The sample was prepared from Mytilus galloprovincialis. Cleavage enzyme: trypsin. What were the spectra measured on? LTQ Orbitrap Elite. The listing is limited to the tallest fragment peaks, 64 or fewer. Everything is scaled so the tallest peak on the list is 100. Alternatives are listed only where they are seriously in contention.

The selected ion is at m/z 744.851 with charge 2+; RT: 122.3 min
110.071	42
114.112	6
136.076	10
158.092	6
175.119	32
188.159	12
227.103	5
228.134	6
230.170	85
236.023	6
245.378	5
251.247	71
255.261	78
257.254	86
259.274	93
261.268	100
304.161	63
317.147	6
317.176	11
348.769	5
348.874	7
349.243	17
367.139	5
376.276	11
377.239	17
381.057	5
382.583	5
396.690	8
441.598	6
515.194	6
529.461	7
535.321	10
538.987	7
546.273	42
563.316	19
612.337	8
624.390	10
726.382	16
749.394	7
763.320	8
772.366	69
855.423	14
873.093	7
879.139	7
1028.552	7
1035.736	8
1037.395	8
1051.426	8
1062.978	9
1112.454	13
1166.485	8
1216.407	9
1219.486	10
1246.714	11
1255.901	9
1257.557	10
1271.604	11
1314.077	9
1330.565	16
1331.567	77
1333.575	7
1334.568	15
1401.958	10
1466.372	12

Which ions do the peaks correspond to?
175.119,y(1) +R
304.161,y(2) +E
763.320,y(6)
1112.454,y(8) +WY
377.239,b(1) +(tmt)-F
563.316,b(2) +W
726.382,b(3) +Y
855.423,b(4) +E
158.092,y(1)-17
349.243,a(1)
535.321,a(2)
136.076,immonium Y
230.170,tag ion

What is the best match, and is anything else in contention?
(tmt)-FWYENTDER
Conf.: almost certain

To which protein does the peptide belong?
NAD(P)H oxidase (H2O2-forming) (MGAL_10B090349, A0A8B6GX76), residues 551 to 559 (other genes whose proteins hold it: 1).

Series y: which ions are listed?
y1, y2, y6 and y8.

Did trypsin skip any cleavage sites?
Zero missed sites.